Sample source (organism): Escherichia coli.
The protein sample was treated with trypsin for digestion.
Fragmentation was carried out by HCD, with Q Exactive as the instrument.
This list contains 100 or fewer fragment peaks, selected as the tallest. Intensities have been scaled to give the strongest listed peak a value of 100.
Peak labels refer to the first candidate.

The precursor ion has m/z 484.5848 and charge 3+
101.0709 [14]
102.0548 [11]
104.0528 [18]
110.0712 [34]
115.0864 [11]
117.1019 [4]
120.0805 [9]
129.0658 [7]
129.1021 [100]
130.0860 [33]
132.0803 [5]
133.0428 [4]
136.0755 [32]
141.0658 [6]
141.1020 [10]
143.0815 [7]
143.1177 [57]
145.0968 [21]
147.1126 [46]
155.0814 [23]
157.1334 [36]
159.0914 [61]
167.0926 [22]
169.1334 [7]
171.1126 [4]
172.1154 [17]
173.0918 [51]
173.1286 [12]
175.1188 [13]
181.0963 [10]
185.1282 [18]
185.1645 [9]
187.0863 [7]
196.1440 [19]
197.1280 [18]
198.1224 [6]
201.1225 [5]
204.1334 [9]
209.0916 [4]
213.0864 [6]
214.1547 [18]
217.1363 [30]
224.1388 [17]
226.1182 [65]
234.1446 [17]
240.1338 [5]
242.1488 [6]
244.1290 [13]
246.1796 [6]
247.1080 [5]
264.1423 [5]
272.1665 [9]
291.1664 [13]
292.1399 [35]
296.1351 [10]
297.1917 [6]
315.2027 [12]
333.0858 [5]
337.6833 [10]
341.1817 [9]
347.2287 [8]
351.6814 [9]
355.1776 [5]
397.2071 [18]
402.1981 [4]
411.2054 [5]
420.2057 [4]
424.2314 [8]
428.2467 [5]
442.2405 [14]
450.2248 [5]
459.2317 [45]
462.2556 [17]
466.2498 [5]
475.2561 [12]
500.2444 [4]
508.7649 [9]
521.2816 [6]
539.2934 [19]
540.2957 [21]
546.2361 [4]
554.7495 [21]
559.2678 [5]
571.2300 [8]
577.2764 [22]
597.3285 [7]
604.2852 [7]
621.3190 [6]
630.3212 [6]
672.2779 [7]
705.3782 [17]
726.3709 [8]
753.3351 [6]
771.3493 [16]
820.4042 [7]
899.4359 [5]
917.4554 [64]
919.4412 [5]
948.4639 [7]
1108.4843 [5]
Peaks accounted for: 147.1126 [y1 +K] | 234.1446 [y2 +S] | 397.2071 [y3 +Y] | 597.3285 [y5 +SI] | 577.2764 [y10 2+] | 171.1126 [b1 +(cam)-L] | 428.2467 [b3 +KE] | 129.1021 [y1-H2O] | 130.0860 [y1-NH3] | 141.1020 [b2-H2O 2+] | 143.1177 [a1] | 726.3709 [parent 2+] | 102.0548 [imm E] | 136.0755 [imm Y]
Best hit: (cam)-LKEPENSSIYSK - 75% / something unlisted - 25%